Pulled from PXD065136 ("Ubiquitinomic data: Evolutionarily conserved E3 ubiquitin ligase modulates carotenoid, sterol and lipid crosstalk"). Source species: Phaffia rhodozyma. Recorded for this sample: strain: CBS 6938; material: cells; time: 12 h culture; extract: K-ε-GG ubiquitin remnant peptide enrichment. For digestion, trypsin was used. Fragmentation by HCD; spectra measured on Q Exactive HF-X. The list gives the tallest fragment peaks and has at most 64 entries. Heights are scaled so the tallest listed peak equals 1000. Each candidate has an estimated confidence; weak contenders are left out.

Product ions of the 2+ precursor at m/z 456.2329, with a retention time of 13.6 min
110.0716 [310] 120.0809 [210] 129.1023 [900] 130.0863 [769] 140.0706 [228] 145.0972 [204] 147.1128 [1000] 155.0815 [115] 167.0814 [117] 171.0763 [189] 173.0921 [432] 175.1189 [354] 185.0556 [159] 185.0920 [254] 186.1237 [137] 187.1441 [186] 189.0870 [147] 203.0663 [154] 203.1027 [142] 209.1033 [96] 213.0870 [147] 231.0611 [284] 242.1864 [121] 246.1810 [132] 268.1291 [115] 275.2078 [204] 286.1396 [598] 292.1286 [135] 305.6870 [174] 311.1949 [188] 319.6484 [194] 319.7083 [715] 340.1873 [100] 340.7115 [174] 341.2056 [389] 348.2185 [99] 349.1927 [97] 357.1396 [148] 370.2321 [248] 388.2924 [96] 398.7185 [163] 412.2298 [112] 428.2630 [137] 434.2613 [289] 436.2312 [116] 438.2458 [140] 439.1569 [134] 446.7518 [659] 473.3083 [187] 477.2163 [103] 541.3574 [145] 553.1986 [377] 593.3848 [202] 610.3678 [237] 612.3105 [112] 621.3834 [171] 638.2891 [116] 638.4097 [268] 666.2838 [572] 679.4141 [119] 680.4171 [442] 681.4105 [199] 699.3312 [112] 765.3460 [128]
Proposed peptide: DDAHNLVK
Estimated confidence: very strong, 99%
Modified residues: none
Chemical formula: C38H62N12O14
Explained intensity: 40%
Bonds covered: 7 of 7
Source protein: DNA replication factor/protein phosphatase inhibitor SET/SPR-2 (A0A0F7SWA8)
Position in protein: 177-184
Stretches of unproven order: none
Annotated peaks: 147.1128 is y1, 246.1810 is y2, 473.3083 is y4, 610.3678 is y5, 305.6870 is y5++, 681.4105 is y6, 341.2056 is y6++, 398.7185 is y7++, 231.0611 is b2, 439.1569 is b4, 553.1986 is b5, 666.2838 is b6, 765.3460 is b7, 129.1023 is y1-H2O, 130.0863 is y1-NH3, 203.0663 is a2, 638.2891 is a6, 436.2312 is internal AHNL, 110.0716 is immonium H